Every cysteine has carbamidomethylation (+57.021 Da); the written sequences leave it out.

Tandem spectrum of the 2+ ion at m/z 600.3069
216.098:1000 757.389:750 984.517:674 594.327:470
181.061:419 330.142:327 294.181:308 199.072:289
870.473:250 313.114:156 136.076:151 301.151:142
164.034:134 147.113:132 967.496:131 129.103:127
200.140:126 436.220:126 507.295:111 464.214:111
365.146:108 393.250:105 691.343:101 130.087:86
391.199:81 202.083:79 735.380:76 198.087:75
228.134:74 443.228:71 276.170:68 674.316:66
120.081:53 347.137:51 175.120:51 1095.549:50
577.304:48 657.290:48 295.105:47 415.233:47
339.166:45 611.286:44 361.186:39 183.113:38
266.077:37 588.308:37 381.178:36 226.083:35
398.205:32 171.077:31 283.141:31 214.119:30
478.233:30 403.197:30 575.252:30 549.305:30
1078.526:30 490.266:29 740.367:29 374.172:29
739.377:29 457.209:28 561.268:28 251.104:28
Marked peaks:
- y1, 147.11
- y2, 294.18
- y3, 393.25
- y4, 507.30
- y5, 594.33
- y6, 757.39
- y7, 870.47
- y8, 984.52
- b2, 216.10
- b3, 330.14
- b4, 443.23
- y1-H2O, 129.10
- y1-NH3, 130.09
- y2-H2O, 276.17
- y4-NH3, 490.27
- y5-NH3, 577.30
- y6-H2O, 739.38
- y6-NH3, 740.37
- y8-NH3, 967.50
- y9-NH3, 1095.55
- b2-H2O, 198.09
- b2-NH3, 199.07
- b3-NH3, 313.11
- a4, 415.23
- internal-NL-CO, 200.14
- internal-SN, 202.08
- internal-NV, 214.12
- internal-NL, 228.13
- internal-YS, 251.10
- internal-SNV-H2O, 283.14
- internal-SNV, 301.15
- internal-YSN-H2O, 347.14
- internal-NVF, 361.19
- internal-YSN, 365.15
- internal-NLY, 391.20
- internal-YSNV, 464.21
- internal-NLYS, 478.23
- immonium F, 120.08
- immonium Y, 136.08
Leading candidate: SQNLYSNVFK
Match confidence: 99%
Monoisotopic mass: 1198.5982 Da; Share of listed intensity explained: 80%; Backbone bonds with an ion: 8 of 9; Organism: Homo sapiens; Residues the ladder does not order: S1-Q2

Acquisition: The specimen is from Homo sapiens. The method of fragmentation was HCD.